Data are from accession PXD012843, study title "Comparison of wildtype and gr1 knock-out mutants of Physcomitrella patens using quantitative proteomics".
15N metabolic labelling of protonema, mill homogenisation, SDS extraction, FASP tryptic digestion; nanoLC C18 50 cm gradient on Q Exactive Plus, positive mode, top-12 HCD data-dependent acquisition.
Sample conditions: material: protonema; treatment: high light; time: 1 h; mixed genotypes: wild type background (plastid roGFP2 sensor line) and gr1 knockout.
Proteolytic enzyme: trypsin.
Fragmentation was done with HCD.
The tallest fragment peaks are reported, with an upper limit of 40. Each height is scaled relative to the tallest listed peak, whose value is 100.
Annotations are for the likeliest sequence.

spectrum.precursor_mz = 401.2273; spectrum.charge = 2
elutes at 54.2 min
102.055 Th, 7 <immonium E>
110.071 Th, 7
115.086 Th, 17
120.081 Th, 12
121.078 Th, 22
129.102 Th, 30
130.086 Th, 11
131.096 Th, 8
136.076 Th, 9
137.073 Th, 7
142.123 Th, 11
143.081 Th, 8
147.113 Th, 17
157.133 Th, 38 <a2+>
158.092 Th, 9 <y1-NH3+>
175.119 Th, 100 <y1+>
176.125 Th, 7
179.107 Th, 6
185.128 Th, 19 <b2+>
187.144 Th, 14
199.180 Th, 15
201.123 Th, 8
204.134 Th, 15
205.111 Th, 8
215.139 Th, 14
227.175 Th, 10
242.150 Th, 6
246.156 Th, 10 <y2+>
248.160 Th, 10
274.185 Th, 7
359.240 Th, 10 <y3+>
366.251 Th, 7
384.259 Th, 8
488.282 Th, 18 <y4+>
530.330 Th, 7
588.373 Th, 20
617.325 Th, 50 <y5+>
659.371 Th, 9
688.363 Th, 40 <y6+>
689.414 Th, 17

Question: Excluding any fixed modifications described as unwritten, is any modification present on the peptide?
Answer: The answer is no.

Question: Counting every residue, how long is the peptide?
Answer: Residue count: 7.

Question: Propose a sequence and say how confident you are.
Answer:
1. LAEEIAR (0.98)

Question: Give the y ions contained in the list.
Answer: y1, y2, y3, y4, y5 and y6.

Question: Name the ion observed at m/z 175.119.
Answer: m/z 175.119 is assigned as y1+, that is, the last residue (R), charge 1+.